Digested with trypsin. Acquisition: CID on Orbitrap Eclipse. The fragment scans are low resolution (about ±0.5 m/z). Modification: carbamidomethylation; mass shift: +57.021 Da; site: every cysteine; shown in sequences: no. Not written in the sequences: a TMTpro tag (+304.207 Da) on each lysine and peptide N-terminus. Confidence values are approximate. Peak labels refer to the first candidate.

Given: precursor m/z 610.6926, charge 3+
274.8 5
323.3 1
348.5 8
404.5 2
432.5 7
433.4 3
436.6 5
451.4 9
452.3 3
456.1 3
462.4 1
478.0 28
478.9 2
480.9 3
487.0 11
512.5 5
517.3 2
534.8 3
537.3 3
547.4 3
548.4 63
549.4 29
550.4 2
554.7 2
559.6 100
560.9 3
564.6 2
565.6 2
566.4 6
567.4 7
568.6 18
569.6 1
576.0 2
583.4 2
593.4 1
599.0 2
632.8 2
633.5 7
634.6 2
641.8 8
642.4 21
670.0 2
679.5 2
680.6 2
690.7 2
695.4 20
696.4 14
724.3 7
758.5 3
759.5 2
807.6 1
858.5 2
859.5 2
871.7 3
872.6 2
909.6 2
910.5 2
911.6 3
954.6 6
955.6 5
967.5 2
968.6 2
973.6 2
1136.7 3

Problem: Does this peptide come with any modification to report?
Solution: The answer is no.

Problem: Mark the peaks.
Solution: 451.4 -> y1 +K; 548.4 -> y2 +P; 695.4 -> y3 +F; 758.5 -> b5; 487.0 -> b7²⁺ +LT; 568.6 -> b8²⁺ +Y; 954.6 -> b7-H2O; 478.0 -> b7-H2O²⁺; 559.6 -> b8-H2O²⁺; 641.8 -> b9²⁺ or y8²⁺; 452.3 -> y1+i; 549.4 -> y2+i

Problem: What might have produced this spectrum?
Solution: AGDPILTYFPK
Certainty: 99%

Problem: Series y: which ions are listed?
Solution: y1, y2 and y3.

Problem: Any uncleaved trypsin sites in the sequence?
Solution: The peptide contains none.